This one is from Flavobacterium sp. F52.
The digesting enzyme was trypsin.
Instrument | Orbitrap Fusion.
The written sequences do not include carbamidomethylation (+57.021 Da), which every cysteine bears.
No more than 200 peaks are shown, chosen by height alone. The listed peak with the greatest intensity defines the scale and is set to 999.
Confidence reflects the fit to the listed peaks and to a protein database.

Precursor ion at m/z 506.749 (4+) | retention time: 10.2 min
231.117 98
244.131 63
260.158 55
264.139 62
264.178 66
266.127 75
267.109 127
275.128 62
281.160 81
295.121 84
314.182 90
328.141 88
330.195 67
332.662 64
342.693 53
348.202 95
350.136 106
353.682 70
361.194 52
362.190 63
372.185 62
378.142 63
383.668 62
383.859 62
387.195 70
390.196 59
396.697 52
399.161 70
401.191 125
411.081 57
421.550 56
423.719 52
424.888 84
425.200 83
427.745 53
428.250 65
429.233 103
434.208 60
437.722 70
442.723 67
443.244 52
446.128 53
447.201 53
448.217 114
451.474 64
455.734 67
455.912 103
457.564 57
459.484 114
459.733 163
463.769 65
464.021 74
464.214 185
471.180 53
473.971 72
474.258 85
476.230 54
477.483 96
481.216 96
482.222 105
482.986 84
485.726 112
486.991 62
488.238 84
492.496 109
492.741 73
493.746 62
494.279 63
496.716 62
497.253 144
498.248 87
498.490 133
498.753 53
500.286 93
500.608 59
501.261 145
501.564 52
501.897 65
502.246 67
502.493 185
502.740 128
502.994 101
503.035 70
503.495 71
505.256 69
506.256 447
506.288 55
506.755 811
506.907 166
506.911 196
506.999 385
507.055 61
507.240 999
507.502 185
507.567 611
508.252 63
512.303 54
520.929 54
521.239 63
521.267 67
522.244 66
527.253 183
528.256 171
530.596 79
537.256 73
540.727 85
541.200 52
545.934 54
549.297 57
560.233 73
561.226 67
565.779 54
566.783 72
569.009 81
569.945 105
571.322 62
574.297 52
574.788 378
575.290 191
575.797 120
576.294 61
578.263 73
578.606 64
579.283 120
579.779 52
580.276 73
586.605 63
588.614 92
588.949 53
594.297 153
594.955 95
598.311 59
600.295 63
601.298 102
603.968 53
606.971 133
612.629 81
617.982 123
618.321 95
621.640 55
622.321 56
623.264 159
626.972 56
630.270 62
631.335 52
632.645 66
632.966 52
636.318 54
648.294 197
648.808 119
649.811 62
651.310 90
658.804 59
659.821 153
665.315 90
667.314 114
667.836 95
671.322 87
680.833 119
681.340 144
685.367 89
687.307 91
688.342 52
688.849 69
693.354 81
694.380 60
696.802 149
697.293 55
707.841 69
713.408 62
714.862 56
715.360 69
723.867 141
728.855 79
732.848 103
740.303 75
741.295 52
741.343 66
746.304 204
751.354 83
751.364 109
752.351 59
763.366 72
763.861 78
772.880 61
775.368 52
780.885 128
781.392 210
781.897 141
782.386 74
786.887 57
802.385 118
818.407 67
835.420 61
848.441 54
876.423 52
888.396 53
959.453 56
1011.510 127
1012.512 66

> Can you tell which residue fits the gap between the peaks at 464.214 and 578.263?
Observed difference: 114.049. Matching residue: asparagine (N). Residue mass: 114.043.

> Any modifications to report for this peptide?
No modification to report.

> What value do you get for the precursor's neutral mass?
Mass (neutral) 2022.967 Da, computed as (m/z − 1.00728) × 4.

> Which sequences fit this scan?
GDKYNANIHPIHHHENK (99%)

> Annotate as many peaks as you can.
574.788: y9^2, 781.392: y13^2 M+1, 746.304: b7-NH3, 575.290: y9^2 M+1, 464.214: b4, 502.493: precursor-NH3^4, 527.253: y4, 497.253: y8-H2O^2, 681.340: b12^2 M+1, 723.867: y12^2, 781.897: y13^2 M+2, 502.740: precursor-NH3^4 M+1, 780.885: y13^2, 1011.510: y8, 401.191: y6^2, 617.982: y15^3, 575.797: y9^2 M+2, 680.833: b12^2, 492.496: y16^4, 751.364: int. PIHHHE, 502.994: precursor-NH3^4 M+2, 348.202: int. IHP, 618.321: y15^3 M+1, 588.614: b15^3, 498.248: b9-H2O^2, 578.263: b5, 688.849: y11^2 M+1, 715.360: y12-NH3^2, 502.246: precursor-H2O^4, 521.267: y13^3 M+1, 561.226: b5-NH3, 1012.512: y8 M+1, 332.662: y5^2, 244.131: y2-NH3, 372.185: y3-H2O, 576.294: y9^2 M+3, 390.196: y3, 622.321: y10-H2O^2, 714.862: y12-H2O^2, 520.929: y13^3, 565.779: y9-H2O^2, 498.753: b9-H2O^2 M+1, 588.949: b15^3 M+1, 631.335: y10^2, 688.342: y11^2, 876.423: b8